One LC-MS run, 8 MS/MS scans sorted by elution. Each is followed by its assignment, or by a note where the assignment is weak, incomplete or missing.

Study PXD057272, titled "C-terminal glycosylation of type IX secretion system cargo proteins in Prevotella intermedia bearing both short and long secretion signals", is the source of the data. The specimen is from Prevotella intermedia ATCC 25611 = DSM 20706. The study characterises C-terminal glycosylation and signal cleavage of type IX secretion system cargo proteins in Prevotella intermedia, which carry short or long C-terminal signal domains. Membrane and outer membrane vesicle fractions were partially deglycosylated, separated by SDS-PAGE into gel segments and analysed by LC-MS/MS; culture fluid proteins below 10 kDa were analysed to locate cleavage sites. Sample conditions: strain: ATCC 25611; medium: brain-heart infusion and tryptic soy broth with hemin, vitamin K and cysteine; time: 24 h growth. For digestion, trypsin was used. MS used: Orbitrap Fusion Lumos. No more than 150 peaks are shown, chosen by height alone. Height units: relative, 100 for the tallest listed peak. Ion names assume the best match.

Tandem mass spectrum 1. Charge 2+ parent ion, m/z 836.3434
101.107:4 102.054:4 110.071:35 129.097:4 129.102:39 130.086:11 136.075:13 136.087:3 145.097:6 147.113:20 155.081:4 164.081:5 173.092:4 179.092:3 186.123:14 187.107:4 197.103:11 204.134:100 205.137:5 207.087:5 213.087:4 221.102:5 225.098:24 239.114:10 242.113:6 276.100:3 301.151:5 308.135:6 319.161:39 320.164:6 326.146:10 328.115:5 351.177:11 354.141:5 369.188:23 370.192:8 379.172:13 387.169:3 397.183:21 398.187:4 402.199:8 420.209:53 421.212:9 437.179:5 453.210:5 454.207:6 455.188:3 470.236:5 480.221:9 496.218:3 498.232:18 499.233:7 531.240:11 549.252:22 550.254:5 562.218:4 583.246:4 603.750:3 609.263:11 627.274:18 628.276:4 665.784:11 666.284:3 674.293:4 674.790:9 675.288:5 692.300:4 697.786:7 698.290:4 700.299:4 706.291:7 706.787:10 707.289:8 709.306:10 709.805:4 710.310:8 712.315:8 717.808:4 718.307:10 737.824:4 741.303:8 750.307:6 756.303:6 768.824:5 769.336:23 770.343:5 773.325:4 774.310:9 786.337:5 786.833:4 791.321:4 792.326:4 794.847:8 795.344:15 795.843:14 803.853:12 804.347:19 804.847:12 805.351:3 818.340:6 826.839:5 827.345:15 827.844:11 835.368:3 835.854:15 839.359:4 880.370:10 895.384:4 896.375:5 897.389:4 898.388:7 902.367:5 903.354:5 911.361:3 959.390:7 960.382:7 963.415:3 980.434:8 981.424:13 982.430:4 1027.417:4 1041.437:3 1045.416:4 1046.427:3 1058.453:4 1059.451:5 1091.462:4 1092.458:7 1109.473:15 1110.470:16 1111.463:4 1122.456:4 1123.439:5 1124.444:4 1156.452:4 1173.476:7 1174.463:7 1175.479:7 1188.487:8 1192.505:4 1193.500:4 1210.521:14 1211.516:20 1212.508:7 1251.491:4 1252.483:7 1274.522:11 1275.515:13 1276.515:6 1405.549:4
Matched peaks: 147.113 y1 +K, 204.134 y2 +G, 319.161 y3 +D, 420.209 y4 +T, 549.252 y5 +E, 712.315 y6 +Y, 769.336 y7 +G, 898.388 y8 +Q[+0.9840], 1045.416 y9 +M[+15.9949], 1174.463 y10 +E, 1275.515 y11 +T, 706.787 y12++ +H, 750.307 y13++ +S, 173.092 b2 +AT, 397.183 b4 +SH, 498.232 b5 +T, 627.274 b6 +E, 774.310 b7 +M[+15.9949], 903.354 b8 +Q[+0.9840], 960.382 b9 +G, 1123.439 b10 +Y, 562.218 b10++, 1252.483 b11 +E, 129.102 y1-H2O, 130.086 y1-NH3, 186.123 y2-H2O, 187.107 y2-NH3, 301.151 y3-H2O, 402.199 y4-H2O, 531.240 y5-H2O, 880.370 y8-H2O, 981.424 y9-CH4SO, 1027.417 y9-H2O, 1156.452 y10-H2O, 1211.516 y11-CH4SO, 674.790 y12-CH4SO++, 697.786 y12-H2O++, 718.307 y13-CH4SO++, 741.303 y13-H2O++, 155.081 b2-H2O, 242.113 b3-H2O, 379.172 b4-H2O, 480.221 b5-H2O, 609.263 b6-H2O, 710.310 b7-CH4SO, 756.303 b7-H2O, 839.359 b8-CH4SO, 896.375 b9-CH4SO, 1188.487 b11-CH4SO, 145.097 a2, 369.188 a4, 470.236 a5, 804.347 parent-CH4SO++, 827.345 parent-H2O++, 197.103 SH-CO internal, 207.087 SH-H2O internal, 221.102 HT-H2O internal, 225.098 SH internal, 239.114 HT internal, 308.135 TSH-H2O internal, 326.146 TSH internal, 455.188 SHTE internal, 101.107 imm. K, 102.054 imm. E, 110.071 imm. H, 136.075 imm. Y, 205.137 y2 isotope, 320.164 y3 isotope, 370.192 a4 isotope, 398.187 b4 isotope, 421.212 y4 isotope, 499.233 b5 isotope, 550.254 y5 isotope, 628.276 b6 isotope, 675.288 y12-CH4SO++ isotope, 698.290 y12-H2O++ isotope, 707.289 y12++ isotope, 770.343 y7 isotope, 804.847 parent-CH4SO++ isotope, 805.351 parent-CH4SO++ 2nd isotope, 827.844 parent-H2O++ isotope, 982.430 y9-CH4SO isotope, 1046.427 y9 isotope, 1124.444 b10 isotope, 1276.515 y11 isotope
Likeliest peptide: ATSHTEM[+15.9949]Q[+0.9840]GYETDGK
How sure: firm
Precursor mass error: -0.4 ppm; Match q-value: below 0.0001; Neutral mass: 1670.672 Da

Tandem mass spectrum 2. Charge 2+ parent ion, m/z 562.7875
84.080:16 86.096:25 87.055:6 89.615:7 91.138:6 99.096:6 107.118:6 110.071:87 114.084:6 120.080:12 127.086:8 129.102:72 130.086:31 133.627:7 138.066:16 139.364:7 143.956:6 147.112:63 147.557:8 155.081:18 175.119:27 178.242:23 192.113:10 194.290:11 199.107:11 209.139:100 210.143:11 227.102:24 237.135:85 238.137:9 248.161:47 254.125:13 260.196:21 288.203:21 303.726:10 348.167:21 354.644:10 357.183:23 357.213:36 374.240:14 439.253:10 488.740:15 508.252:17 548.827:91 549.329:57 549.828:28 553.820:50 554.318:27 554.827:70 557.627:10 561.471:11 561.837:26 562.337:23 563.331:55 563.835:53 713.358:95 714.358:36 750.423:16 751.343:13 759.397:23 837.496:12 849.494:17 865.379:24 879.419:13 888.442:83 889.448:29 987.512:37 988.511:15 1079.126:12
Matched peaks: 147.112 y1 +K, 260.196 y2 +L, 374.240 y3 +N, 759.397 y7, 888.442 y8 +E, 987.512 y9 +V, 237.135 b2 +HV, 508.252 b5 +EAA, 751.343 b7 +QN[+0.9840], 865.379 b8 +N, 129.102 y1-H2O, 130.086 y1-NH3, 357.213 y3-NH3, 348.167 b3-H2O, 209.139 a2, 84.080 imm. K-NH3, 86.096 imm. L/I, 87.055 imm. N, 110.071 imm. H, 210.143 a2 isotope, 238.137 b2 isotope, 889.448 y8 isotope, 988.511 y9 isotope
Likeliest peptide: HVEAAQN[+0.9840]NLK
How sure: good
Could also be: HVEAAQ[+0.9840]NNLK - speculative
These differ only in where the modification sits.
Precursor mass error: -1.5 ppm; Neutral mass: 1123.560 Da

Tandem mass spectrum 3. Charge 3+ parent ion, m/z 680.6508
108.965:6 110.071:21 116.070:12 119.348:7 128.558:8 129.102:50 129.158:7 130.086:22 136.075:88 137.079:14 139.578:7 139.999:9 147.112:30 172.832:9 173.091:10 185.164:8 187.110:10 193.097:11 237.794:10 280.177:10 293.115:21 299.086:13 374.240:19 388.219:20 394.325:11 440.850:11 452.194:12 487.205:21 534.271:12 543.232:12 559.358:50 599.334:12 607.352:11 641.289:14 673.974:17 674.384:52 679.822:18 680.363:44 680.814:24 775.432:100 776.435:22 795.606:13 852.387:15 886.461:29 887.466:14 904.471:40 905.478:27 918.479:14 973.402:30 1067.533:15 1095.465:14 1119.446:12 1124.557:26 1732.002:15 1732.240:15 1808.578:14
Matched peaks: 147.112 y1 +K, 374.240 y4 +GGI, 559.358 y6 +GK, 280.177 y6++, 674.384 y7 +D, 775.432 y8 +T, 388.219 y8++, 904.471 y9 +E, 1067.533 y10 +Y, 534.271 y10++, 173.091 b2 +AT, 129.102 y1-H2O, 130.086 y1-NH3, 886.461 y9-H2O, 673.974 parent-H2O+++, 293.115 YE internal, 110.071 imm. H, 136.075 imm. Y, 137.079 imm. Y isotope, 776.435 y8 isotope, 887.466 y9-H2O isotope, 905.478 y9 isotope
Likeliest peptide: ATAHAEM[+15.9949]QDYETDGKGGIK as its M+2 isotope
How sure: good
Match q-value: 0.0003; Neutral mass: 2038.931 Da (M+2 peak)

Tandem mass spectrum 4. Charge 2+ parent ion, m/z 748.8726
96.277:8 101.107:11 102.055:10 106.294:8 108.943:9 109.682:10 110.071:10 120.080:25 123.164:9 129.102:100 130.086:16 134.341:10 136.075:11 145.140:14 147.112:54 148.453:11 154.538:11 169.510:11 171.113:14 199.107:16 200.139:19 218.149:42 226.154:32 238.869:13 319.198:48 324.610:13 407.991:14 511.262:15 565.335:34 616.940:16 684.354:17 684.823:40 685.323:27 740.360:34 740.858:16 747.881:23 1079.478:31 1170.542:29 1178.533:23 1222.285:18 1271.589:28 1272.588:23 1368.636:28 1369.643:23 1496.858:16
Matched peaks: 147.112 y1 +K, 218.149 y2 +A, 319.198 y3 +T, 565.335 y5 +FV, 1170.542 y10, 1271.589 y11 +T, 1368.636 y12 +P, 684.823 y12++, 226.154 b2 +KP, 1079.478 b9, 129.102 y1-H2O, 130.086 y1-NH3, 200.139 y2-H2O, 101.107 a1, 740.360 parent-NH3++, 171.113 PT-CO internal, 199.107 PT internal, 102.055 imm. E, 120.080 imm. F, 685.323 y12++ isotope, 740.858 parent-NH3++ isotope, 1272.588 y11 isotope, 1369.643 y12 isotope
Likeliest peptide: KPTGENW[+3.9949]DFVTAK
How sure: tentative
Neutral mass: 1495.731 Da

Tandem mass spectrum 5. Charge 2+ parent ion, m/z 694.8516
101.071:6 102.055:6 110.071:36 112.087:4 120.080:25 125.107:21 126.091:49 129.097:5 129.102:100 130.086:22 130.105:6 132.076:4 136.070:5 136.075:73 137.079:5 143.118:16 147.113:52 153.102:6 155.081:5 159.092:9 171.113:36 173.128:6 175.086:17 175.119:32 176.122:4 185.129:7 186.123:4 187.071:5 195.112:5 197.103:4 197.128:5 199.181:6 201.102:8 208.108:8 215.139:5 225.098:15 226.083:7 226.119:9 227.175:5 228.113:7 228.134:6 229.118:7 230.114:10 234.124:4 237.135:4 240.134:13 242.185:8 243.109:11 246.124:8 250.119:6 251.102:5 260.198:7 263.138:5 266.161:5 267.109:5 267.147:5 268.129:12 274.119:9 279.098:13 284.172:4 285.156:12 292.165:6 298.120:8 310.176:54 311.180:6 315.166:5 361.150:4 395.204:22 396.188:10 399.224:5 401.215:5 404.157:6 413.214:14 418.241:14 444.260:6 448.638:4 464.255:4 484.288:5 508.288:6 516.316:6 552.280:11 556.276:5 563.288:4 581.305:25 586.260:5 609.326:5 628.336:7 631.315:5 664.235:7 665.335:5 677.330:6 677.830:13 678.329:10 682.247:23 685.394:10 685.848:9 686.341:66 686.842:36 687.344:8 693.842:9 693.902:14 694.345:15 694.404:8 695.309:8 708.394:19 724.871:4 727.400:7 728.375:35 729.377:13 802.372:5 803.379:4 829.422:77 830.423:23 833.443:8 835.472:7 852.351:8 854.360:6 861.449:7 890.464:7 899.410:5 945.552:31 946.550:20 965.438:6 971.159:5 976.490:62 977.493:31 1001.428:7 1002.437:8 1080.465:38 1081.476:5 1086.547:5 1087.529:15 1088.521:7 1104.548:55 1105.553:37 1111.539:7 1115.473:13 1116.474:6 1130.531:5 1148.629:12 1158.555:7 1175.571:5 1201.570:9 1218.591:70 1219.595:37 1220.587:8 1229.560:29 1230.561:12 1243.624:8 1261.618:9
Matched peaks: 175.119 y1 +R, 418.241 y4 +SGV, 581.305 y5 +Y, 728.375 y6 +F, 829.422 y7 +T, 976.490 y8 +F, 1104.548 y9 +Q, 1218.591 y10 +N, 171.113 b1 +[+42.0106]-K, 285.156 b2 +N, 413.214 b3 +Q, 401.215 y4-NH3, 1086.547 y9-H2O, 1087.529 y9-NH3, 1201.570 y10-NH3, 267.147 b2-H2O, 268.129 b2-NH3, 395.204 b3-H2O, 396.188 b3-NH3, 143.118 a1, 685.848 parent-H2O++, 686.341 parent-NH3++, 243.109 NQ internal, 251.102 YS internal, 101.071 imm. Q, 112.087 imm. R-NH3, 120.080 imm. F, 136.075 imm. Y, 137.079 imm. Y isotope, 176.122 y1 isotope, 686.842 parent-NH3++ isotope, 687.344 parent-NH3++ 2nd isotope, 729.377 y6 isotope, 830.423 y7 isotope, 977.493 y8 isotope, 1105.553 y9 isotope, 1219.595 y10 isotope
Likeliest peptide: [+42.0106]-KNQFTFYSGVR
How sure: good
Precursor mass error: +0.1 ppm; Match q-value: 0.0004; Neutral mass: 1387.689 Da

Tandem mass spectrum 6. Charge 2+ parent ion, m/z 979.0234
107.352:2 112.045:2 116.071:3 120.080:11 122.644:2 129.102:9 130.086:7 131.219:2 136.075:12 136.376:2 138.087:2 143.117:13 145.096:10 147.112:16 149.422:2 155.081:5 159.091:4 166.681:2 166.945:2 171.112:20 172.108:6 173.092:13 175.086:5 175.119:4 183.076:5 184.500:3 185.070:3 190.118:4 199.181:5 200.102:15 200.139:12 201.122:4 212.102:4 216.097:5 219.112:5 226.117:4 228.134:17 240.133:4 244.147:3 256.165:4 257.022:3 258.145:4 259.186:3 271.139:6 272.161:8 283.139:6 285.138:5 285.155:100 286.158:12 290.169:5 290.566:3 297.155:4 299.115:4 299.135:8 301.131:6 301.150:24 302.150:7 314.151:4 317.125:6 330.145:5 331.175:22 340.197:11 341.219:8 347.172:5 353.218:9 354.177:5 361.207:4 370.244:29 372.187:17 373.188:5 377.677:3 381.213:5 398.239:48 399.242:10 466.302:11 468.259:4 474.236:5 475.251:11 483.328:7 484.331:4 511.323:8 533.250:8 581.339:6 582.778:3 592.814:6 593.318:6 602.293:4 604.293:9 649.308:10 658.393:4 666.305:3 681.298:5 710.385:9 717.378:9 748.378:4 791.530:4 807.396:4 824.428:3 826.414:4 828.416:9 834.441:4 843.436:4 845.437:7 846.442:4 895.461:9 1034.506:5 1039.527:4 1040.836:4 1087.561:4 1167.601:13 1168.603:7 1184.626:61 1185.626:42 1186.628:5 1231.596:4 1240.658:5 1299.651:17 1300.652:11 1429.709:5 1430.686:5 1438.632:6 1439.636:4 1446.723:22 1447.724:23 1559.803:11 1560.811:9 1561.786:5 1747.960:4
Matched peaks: 147.112 y1 +K, 290.169 y2 +E[+14.0157], 361.207 y3 +A, 475.251 y4 +N, 604.293 y5 +E, 717.378 y6 +L, 845.437 y7 +Q, 1184.626 y10 +PNK, 592.814 y10++, 1299.651 y11 +D, 1446.723 y12 +F, 1559.803 y13 +I, 171.112 b2 +GL, 285.155 b3 +N, 398.239 b4 +L, 511.323 b5 +I, 658.393 b6 +F, 1240.658 b11, 834.441 b15++, 129.102 y1-H2O, 130.086 y1-NH3, 272.161 y2-H2O, 828.416 y7-NH3, 1167.601 y10-NH3, 381.213 b4-NH3, 143.117 a2, 370.244 a4, 483.328 a5, 200.139 LN-CO internal, 212.102 PN internal, 228.134 LN internal, 340.197 PNK internal, 341.219 LNL internal, 468.259 PNKQ internal, 581.339 PNKQL internal, 710.385 PNKQLE internal, 120.080 imm. F, 286.158 b3 isotope, 399.242 b4 isotope, 484.331 a5 isotope, 593.318 y10++ isotope, 846.442 y7 isotope, 1168.603 y10-NH3 isotope, 1185.626 y10 isotope, 1186.628 y10 2nd isotope, 1300.652 y11 isotope, 1447.724 y12 isotope, 1560.811 y13 isotope
Likeliest peptide: GLNLIFDPNKQLENAE[+14.0157]K
How sure: good
Precursor mass error: +0.3 ppm; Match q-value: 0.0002; Neutral mass: 1956.032 Da

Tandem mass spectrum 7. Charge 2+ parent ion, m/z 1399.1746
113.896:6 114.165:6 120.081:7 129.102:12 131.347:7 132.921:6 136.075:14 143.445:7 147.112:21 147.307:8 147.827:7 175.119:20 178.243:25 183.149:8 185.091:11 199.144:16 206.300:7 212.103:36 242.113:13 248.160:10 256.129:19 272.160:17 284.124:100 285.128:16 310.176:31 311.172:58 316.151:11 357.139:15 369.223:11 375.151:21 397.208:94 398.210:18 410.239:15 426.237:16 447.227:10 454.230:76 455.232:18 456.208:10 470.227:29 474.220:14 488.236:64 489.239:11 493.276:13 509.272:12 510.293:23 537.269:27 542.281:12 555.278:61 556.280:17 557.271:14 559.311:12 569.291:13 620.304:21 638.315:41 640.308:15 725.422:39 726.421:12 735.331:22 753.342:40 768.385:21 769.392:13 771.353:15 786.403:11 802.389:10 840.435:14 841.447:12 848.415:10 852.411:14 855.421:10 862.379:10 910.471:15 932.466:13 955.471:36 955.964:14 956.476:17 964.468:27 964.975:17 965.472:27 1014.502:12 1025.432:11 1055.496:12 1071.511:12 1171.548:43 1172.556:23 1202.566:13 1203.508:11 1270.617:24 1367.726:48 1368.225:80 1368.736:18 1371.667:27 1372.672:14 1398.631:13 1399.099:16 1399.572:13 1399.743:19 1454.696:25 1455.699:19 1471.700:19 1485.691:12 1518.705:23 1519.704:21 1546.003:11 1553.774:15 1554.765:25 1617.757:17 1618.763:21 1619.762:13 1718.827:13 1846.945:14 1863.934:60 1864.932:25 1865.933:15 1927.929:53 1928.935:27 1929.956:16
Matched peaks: 147.112 y1 +K, 310.176 y2 +Y, 510.293 y4 +TV, 725.422 y6 +SK, 955.471 y8 +DD, 1171.548 y10 +TD, 1270.617 y11 +V, 1371.667 y12 +T, 1518.705 y13 +M[+15.9949], 1617.757 y14 +V, 1927.929 y17 +PNV, 964.468 y17++, 1071.511 y19++ +DV, 284.124 b3 +SD[-18.0106]V, 397.208 b4 +L, 454.230 b5 +G, 555.278 b6 +T, 771.353 b8 +TD, 129.102 y1-H2O, 1454.696 y13-CH4SO, 1553.774 y14-CH4SO, 1863.934 y17-CH4SO, 932.466 y17-CH4SO++, 537.269 b6-H2O, 638.315 b7-H2O, 753.342 b8-H2O, 852.411 b9-H2O, 256.129 a3, 426.237 a5, 199.144 VV internal, 212.103 PN internal, 272.160 LGT internal, 311.172 VPN internal, 316.151 TDV internal, 375.151 GTTD internal, 410.239 VPNV internal, 447.227 VVM[+15.9949]T internal, 557.271 PNVVM[+15.9949] internal, 136.075 imm. Y, 285.128 b3 isotope, 398.210 b4 isotope, 455.232 b5 isotope, 556.280 b6 isotope, 726.421 y6 isotope, 956.476 y8 isotope, 964.975 y17++ isotope, 965.472 y17++ 2nd isotope, 1172.556 y10 isotope, 1372.672 y12 isotope, 1455.699 y13-CH4SO isotope, 1519.704 y13 isotope, 1554.765 y14-CH4SO isotope, 1618.763 y14 isotope, 1619.762 y14 2nd isotope, 1864.932 y17-CH4SO isotope, 1865.933 y17-CH4SO 2nd isotope, 1928.935 y17 isotope
Likeliest peptide: SD[-18.0106]VLGTTDVPNVVM[+15.9949]TVTDDDSKTVYK
How sure: tentative
Could also be: S[-18.0106]DVLGTTDVPNVVM[+15.9949]TVTDDDSKTVYK - speculative
These differ only in where the modification sits.
Neutral mass: 2796.335 Da

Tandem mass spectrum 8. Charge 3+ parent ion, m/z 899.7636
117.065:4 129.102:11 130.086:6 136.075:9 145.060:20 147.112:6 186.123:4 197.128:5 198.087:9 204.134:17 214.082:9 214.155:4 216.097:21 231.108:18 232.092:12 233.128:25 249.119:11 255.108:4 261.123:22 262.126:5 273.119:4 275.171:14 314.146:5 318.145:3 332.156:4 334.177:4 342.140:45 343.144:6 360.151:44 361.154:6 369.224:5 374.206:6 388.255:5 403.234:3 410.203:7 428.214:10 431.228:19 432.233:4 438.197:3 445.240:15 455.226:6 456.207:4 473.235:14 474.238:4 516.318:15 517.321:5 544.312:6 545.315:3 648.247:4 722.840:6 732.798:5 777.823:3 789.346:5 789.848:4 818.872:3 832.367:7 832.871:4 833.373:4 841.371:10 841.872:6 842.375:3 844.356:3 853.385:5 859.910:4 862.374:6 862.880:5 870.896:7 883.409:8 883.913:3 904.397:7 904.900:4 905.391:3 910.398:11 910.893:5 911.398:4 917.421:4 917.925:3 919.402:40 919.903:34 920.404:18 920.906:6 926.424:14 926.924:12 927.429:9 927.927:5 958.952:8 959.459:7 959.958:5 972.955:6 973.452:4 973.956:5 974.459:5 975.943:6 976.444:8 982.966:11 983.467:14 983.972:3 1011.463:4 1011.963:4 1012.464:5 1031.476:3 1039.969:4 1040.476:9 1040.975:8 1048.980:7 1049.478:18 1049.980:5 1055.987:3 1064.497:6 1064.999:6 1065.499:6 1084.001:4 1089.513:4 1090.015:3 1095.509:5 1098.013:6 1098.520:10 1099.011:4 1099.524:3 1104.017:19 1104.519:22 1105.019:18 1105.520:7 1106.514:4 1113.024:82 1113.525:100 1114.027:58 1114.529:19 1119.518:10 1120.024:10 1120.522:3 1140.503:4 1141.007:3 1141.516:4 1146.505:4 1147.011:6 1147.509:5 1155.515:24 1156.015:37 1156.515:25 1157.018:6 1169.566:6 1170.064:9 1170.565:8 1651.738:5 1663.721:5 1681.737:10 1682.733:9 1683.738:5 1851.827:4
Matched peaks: 147.112 y1 +K, 204.134 y2 +G, 275.171 y3 +A, 388.255 y4 +I, 862.374 y8, 1681.737 y16, 841.371 y16++, 1851.827 y18 +GL, 926.424 y18++, 982.966 y19++ +I, 1064.497 y20++ +Y, 1113.024 y21++ +P, 1169.566 y22++ +I, 145.060 b2 +SG, 232.092 b3 +S, 360.151 b4 +Q, 473.235 b5 +I, 129.102 y1-H2O, 130.086 y1-NH3, 186.123 y2-H2O, 844.356 y8-H2O, 1663.721 y16-H2O, 832.367 y16-H2O++, 917.421 y18-H2O++, 1104.017 y21-H2O++, 214.082 b3-H2O, 342.140 b4-H2O, 455.226 b5-H2O, 456.207 b5-NH3, 117.065 a2, 332.156 a4, 445.240 a5, 197.128 PV internal, 198.087 SQ-H2O internal, 216.097 SQ internal, 233.128 PY-CO internal, 255.108 GSQ-H2O internal, 261.123 PY internal, 273.119 GSQ internal, 334.177 YIG internal, 374.206 IPY internal, 431.228 PYIG internal, 544.312 PYIGL internal, 136.075 imm. Y, 262.126 PY internal isotope, 343.144 b4-H2O isotope, 361.154 b4 isotope, 432.233 PYIG internal isotope, 474.238 b5 isotope, 545.315 PYIGL internal isotope, 832.871 y16-H2O++ isotope, 833.373 y16-H2O++ 2nd isotope, 841.872 y16++ isotope, 842.375 y16++ 2nd isotope, 917.925 y18-H2O++ isotope, 926.924 y18++ isotope, 927.429 y18++ 2nd isotope, 927.927 y18++ 3rd isotope, 983.467 y19++ isotope, 983.972 y19++ 2nd isotope, 1064.999 y20++ isotope, 1065.499 y20++ 2nd isotope, 1104.519 y21-H2O++ isotope, 1105.019 y21-H2O++ 2nd isotope, 1105.520 y21-H2O++ 3rd isotope, 1113.525 y21++ isotope, 1114.027 y21++ 2nd isotope, 1114.529 y21++ 3rd isotope, 1170.064 y22++ isotope, 1170.565 y22++ 2nd isotope, 1682.733 y16 isotope, 1683.738 y16 2nd isotope
Likeliest peptide: SGSQIPYIGLPVSSSAYQAYSDIAGK, carrying a potassium ion in place of a proton (+37.956 Da) at an undetermined site
How sure: tentative
Could also be: SGSQIPYLGLPVSSSAYQAYSDIAGK, carrying a potassium ion in place of a proton (+37.956 Da) at an undetermined site - tentative
Leucine and isoleucine cannot be told apart here.
Neutral mass: 2696.269 Da